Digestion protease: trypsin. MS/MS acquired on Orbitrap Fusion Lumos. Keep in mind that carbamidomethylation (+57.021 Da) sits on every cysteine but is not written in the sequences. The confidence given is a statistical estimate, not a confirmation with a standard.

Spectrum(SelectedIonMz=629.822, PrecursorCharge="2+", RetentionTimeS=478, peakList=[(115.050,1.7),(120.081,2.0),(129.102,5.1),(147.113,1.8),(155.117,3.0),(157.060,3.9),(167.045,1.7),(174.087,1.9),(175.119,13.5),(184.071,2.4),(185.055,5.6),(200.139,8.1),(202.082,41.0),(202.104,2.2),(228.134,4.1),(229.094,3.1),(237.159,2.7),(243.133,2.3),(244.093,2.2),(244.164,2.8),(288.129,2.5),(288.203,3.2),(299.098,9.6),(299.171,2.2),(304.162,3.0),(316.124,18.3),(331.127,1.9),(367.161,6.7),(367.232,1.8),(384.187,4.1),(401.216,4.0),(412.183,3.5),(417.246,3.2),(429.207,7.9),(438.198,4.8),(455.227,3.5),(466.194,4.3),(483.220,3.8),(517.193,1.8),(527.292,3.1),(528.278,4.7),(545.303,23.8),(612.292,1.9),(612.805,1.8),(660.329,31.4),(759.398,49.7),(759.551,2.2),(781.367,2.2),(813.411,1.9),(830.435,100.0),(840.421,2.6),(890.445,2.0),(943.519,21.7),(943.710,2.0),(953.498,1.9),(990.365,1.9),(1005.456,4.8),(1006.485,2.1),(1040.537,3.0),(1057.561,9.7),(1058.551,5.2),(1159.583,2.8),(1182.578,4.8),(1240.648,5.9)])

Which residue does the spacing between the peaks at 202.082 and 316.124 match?
The step is 114.042; asparagine (N) has residue mass 114.043 and matches it.

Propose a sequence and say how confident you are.
  SNNLAVDQLER, 99%

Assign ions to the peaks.
175.119,y1
304.162,y2
417.246,y3
545.303,y4
660.329,y5
759.398,y6
830.435,y7
943.519,y8
1057.561,y9
202.082,b2
316.124,b3
429.207,b4
527.292,y4-18
528.278,y4-17
813.411,y7-17
1040.537,y9-17
184.071,b2-18
185.055,b2-17
299.098,b3-17
412.183,b4-17
483.220,b5-17
174.087,a2
288.129,a3
401.216,a4
200.139,internal NL-28
228.134,internal NL
229.094,internal NN
243.133,internal LE
244.093,internal DQ
299.171,internal NLA

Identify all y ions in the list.
y1, y2, y3, y4, y5, y6, y7, y8 and y9.

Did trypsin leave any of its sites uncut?
It has none.

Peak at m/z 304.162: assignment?
The peak at m/z 304.162 is the ion y2, which here means the last 2 residues (ER), charge 1+.

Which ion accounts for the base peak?
The peak at m/z 830.435 is y7: the last 7 residues (AVDQLER), charge 1+.